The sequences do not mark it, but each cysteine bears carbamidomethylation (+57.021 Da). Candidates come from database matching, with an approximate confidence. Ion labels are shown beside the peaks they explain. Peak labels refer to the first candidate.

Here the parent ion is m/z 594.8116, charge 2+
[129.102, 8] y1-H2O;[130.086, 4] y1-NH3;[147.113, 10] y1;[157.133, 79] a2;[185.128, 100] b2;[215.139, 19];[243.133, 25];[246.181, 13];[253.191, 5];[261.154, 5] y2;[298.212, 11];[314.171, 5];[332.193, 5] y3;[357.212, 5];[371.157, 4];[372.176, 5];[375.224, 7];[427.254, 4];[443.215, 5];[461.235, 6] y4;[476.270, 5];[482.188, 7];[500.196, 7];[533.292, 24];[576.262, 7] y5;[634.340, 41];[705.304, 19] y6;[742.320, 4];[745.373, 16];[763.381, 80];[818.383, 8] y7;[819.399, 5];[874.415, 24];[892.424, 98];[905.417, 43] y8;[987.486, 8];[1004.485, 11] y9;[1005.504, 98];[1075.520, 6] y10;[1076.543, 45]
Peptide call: IAVSIEDEANK
Assignment confidence: almost certain, 99%
Modifications: none
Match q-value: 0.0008
Observed mass: 1187.609 Da

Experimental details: Cleavage enzyme: trypsin. The peptides were measured on Orbitrap Fusion Lumos.